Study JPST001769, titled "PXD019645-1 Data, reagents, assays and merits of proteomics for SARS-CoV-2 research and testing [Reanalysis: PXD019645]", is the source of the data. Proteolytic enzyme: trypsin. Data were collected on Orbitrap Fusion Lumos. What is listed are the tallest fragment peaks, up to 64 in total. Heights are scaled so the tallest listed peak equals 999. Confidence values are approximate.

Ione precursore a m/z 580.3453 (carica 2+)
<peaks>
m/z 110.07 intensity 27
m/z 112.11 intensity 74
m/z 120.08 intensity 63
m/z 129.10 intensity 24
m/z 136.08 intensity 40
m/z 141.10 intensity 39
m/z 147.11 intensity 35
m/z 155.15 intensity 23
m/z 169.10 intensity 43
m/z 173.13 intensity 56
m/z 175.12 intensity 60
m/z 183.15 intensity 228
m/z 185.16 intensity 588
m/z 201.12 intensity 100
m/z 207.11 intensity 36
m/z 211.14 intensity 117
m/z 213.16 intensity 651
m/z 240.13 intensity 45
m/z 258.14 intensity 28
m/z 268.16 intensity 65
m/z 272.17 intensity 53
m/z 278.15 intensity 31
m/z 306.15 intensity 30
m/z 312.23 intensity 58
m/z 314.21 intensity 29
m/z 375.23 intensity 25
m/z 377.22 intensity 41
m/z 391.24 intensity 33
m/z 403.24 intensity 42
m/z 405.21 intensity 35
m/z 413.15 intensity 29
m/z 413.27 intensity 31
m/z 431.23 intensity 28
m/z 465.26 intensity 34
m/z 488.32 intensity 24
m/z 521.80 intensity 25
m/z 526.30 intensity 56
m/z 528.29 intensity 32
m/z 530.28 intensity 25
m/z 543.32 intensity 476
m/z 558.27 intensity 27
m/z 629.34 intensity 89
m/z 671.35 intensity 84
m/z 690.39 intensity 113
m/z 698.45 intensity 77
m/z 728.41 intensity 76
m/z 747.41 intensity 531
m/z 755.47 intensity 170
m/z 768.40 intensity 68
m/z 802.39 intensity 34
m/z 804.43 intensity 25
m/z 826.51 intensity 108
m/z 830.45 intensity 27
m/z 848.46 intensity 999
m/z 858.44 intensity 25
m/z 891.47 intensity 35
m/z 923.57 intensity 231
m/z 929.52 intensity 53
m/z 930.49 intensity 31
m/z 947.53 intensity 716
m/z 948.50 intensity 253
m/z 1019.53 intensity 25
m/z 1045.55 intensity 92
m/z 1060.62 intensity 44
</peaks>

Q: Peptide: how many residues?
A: 11 residues.

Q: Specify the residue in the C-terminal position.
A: Arginine, written R.

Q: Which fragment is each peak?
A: {"y(1) +R": 175.12, "y(3) +SL": 375.23, "y(5) +PA": 543.32, "y(5)++": 272.17, "y(6) +F": 690.39, "y(7) +G": 747.41, "y(8) +T": 848.46, "y(9) +V": 947.53, "y(10) +L": 1060.62, "b(2) +VL": 213.16, "b(3) +V": 312.23, "b(4) +T": 413.27, "y(5)-NH3": 526.30, "y(8)-H2O": 830.45, "y(9)-H2O": 929.52, "y(9)-H2O++": 465.26, "y(10)-H2O++": 521.80, "a(2)": 185.16, "internal PA-CO": 141.10, "internal PA": 169.10, "internal VT-CO": 173.13, "internal VT": 201.12, "internal VTG-H2O": 240.13, "internal VTG": 258.14, "internal TGF": 306.15, "internal LVT": 314.21, "internal VTGF": 405.21, "Imm-F": 120.08}

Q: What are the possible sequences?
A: VLVTGFPASLR [99%]